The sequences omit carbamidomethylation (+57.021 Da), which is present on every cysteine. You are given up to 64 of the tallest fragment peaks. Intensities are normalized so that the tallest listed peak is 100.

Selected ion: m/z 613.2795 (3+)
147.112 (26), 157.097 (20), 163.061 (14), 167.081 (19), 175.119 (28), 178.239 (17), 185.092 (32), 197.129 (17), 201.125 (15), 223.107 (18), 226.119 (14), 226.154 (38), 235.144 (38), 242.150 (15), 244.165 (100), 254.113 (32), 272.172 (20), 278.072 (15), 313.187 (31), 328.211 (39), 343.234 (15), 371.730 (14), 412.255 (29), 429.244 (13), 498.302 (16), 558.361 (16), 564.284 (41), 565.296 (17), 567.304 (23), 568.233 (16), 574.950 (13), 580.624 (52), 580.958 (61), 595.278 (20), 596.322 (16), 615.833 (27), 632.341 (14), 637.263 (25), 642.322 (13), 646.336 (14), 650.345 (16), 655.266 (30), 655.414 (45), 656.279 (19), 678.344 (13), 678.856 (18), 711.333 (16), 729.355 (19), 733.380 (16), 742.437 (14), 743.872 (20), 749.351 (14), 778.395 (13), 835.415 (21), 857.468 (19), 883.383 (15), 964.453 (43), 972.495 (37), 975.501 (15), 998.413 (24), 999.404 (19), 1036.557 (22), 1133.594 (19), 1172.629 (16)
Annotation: y1 +K (147.11), y2 +P (244.17), y3 +V (343.23), y5 +SK (558.36), y6 +P (655.41), y6^2+ (328.21), y7 +S (742.44), y7^2+ (371.73), y8 +D (857.47), y8^2+ (429.24), y9 +D (972.50), y11 +SL (1172.63), y14^2+ +ADQ (743.87), y2-H2O (226.15), y12-NH3^2+ (642.32), b2-H3PO4 (167.08), b3-H3PO4 (254.11), b6-H3PO4 (568.23), b7-H3PO4 (655.27), b9-H3PO4 (883.38), b10-H3PO4 (998.41), p-H3PO4^3+ (580.62), internal PSK (313.19), internal PSKV (412.26), p-H3PO4^3+ isotope (580.96)
Possible peptides:
1) S(ph)PSADQSLDDSPSKVPK	likely
2) SPS(ph)ADQSLDDSPSKVPK	unlikely
Protein: Potassium voltage-gated channel subfamily KQT member 2 (Kcnq2, Q9Z351)
Position in protein: 438-454
Species: Mus musculus
Observed mass: 1836.817 Da

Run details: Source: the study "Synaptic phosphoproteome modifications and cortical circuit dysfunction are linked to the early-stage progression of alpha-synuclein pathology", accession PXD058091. This one is from Mus musculus. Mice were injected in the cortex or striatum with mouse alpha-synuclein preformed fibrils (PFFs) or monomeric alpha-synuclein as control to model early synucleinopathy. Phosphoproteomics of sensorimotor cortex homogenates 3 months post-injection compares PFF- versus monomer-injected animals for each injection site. Experimental condition: strain: C57; material: sensorimotor cortex homogenate; treatment: monomeric alpha-synuclein (control); time: 3 months post-injection; extract: phosphopeptide enrichment (PolyMAC). The peptides result from digestion with trypsin. Peptides were fragmented with HCD and the spectra were recorded on Orbitrap Fusion Lumos.